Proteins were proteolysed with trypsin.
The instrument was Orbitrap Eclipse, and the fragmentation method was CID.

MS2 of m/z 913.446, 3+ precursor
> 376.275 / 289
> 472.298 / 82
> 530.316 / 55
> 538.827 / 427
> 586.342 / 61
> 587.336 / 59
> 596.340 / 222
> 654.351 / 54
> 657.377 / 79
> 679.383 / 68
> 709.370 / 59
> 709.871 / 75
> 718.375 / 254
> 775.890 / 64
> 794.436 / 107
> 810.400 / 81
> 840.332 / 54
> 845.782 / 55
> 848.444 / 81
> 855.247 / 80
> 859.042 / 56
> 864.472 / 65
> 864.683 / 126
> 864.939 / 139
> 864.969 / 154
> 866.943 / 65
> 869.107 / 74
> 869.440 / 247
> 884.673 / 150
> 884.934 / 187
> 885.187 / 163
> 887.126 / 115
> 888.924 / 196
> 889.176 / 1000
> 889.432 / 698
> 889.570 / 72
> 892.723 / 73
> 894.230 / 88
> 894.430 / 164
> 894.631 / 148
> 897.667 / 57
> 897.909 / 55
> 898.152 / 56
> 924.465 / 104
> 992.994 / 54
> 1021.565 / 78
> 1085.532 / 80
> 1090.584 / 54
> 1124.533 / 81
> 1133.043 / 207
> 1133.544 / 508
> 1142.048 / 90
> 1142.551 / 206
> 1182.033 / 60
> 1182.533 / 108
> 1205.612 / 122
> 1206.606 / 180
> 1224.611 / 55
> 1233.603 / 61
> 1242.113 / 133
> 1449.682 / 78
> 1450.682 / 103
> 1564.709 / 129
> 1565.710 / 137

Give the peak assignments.
b16-H3PO4++ isotope (1133.544) | y5++ (538.827) | y1+ (376.275) | y8++ (718.375) | y6++ (596.340) | b16-H3PO4++ (1133.043) | b9-H3PO4+ isotope (1206.606) | b12-H3PO4+ isotope (1565.710) | b12-H3PO4+ (1564.709) | b9-H3PO4+ (1205.612) | b16++ isotope (1182.533) | b5+ (794.436) | b11-H3PO4+ isotope (1450.682) | b2+ (472.298) | y10-H3PO4++ (810.400) | b4+ (657.377) | b7+ (1021.565) | b11-H3PO4+ (1449.682) | y8-H2O++ isotope (709.871) | y11-H3PO4++ (866.943) | y9++ (775.890) | b3+ (586.342) | b16++ (1182.033) | y3-H2O+ (587.336) | y8-H2O++ (709.370) | y5-NH3++ (530.316) | b8-H3PO4+ (1090.584)

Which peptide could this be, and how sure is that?
[TMT6plex]-IENAHNLS[Phospho]DEDDNK[TMT6plex]NDK[TMT6plex]
Estimated confidence: 99%

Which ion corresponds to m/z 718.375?
m/z 718.375 is identified as y8++, representing the last 8 residues (EDDNKNDK), charge 2+.

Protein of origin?
Uncharacterized protein (PF3D7_0521000, Q8I3Q2), residues 197 to 213.

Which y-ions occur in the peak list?
y1, y5, y6, y8 and y9.